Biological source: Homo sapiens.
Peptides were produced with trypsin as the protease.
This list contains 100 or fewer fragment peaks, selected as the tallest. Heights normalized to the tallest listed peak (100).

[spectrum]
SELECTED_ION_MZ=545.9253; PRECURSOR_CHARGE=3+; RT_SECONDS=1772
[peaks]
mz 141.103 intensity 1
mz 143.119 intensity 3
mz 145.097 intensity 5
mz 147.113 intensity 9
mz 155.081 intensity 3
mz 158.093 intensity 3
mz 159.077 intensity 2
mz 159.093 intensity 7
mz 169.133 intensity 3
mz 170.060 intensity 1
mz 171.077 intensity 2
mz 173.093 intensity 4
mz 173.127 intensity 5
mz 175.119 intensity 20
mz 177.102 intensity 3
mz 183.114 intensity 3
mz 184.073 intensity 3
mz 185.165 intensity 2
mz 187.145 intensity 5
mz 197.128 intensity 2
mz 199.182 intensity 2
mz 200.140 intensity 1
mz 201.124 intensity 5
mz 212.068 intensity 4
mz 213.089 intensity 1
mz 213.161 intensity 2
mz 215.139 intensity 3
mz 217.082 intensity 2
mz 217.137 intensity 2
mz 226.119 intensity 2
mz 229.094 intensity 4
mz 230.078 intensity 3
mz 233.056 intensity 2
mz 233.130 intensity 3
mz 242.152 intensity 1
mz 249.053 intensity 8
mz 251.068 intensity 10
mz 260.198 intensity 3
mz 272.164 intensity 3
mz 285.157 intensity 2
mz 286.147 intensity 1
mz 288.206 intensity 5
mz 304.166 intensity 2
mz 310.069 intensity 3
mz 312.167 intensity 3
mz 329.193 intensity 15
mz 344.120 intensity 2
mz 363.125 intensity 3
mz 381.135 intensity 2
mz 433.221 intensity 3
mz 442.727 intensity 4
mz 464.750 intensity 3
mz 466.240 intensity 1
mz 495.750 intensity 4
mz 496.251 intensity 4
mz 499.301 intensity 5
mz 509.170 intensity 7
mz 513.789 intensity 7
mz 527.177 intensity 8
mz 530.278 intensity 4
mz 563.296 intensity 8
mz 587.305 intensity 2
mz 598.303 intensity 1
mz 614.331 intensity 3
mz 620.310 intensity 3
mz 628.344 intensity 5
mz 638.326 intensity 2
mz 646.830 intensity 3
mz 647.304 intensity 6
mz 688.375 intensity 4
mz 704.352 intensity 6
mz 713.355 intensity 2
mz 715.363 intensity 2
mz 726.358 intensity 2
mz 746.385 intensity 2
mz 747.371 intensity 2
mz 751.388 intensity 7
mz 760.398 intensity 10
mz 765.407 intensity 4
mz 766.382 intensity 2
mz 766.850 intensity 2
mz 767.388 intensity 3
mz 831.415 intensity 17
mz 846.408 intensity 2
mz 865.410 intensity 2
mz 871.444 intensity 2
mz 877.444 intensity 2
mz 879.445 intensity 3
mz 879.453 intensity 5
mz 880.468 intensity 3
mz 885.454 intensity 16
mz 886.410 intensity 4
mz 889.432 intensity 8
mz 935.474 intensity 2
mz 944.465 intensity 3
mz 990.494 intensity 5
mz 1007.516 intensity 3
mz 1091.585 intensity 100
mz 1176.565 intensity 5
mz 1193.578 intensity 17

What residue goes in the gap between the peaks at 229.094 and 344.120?
The spacing of 115.026 matches aspartate (D), whose residue mass is 115.027.

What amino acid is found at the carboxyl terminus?
R = arginine.

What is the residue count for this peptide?
14 residues.

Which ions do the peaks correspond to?
* 175.119 = y1+
* 329.193 = y3+
* 499.301 = y5+
* 628.344 = y6+
* 765.407 = y7+
* 879.445 = y8+
* 1007.516 = y9+
* 1193.578 = y10+
* 646.830 = y11++
* 704.352 = y12++
* 229.094 = b2+
* 344.120 = b3+
* 158.093 = y1-NH3+
* 312.167 = y3-NH3+
* 495.750 = y9-NH3++
* 1176.565 = y10-NH3+
* 638.326 = y11-NH3++
* 212.068 = b2-NH3+
* 159.093 = immonium W
* 496.251 = y9-NH3++ M+1

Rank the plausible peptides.
NNDVWQNHEAVPGR
Confidence in the match: near certain, 99%
Next best: none found

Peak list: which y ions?
y1, y3, y5, y6, y7, y8, y9, y10, y11 and y12.

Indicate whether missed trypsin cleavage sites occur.
It has none.

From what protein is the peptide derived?
Golgi integral membrane protein 4 (GOLIM4, O00461), residues 285 to 298.

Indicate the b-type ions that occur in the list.
b2 and b3.